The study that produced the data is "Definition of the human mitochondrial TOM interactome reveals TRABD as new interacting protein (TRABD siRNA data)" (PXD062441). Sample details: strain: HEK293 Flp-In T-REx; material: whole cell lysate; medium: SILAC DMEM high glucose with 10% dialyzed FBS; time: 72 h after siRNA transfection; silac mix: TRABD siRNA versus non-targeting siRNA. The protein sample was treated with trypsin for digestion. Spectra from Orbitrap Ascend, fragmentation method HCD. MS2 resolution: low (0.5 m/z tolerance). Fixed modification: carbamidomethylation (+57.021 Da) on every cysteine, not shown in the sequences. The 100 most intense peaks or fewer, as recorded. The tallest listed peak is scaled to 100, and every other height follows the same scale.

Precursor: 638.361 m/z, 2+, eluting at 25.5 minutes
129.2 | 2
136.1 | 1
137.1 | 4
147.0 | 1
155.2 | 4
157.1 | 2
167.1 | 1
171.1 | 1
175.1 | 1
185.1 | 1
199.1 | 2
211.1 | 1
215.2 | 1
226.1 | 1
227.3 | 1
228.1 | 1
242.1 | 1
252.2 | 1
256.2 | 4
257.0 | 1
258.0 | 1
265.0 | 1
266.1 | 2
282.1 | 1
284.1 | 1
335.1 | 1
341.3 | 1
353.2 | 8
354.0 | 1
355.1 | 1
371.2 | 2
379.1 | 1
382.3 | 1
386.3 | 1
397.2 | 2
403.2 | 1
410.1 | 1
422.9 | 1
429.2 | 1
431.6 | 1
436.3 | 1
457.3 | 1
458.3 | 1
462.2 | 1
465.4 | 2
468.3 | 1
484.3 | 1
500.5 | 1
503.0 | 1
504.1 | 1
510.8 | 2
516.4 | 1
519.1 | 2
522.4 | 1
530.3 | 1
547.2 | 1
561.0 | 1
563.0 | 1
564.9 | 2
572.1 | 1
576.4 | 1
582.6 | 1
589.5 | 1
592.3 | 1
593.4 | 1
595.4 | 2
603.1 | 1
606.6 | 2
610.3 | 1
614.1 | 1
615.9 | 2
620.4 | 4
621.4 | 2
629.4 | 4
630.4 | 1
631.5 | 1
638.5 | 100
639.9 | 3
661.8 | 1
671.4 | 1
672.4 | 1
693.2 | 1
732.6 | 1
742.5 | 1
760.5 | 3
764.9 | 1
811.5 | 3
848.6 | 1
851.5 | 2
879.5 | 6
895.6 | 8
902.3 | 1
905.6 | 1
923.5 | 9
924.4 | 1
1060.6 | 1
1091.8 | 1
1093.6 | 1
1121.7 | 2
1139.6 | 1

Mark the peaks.
Y immonium 136.1
y1-H2O 137.1
y1 155.2
a2 157.1
b2-H2O 167.1
b2 185.1
y2 256.2
b3-NH3 282.1
y3 353.2
y3 iso1 354.0
b4 465.4
y4 516.4
parent-H2O++ 629.4
b7-H2O 742.5
b7 760.5
y7 811.5
b8 923.5
b8 iso1 924.4
b10 1121.7

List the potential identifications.
ALNR[Label:13C(6)15N(4)]PPTYPTK[Label:13C(6)15N(2)]
Probability: 99%

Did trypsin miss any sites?
None were missed.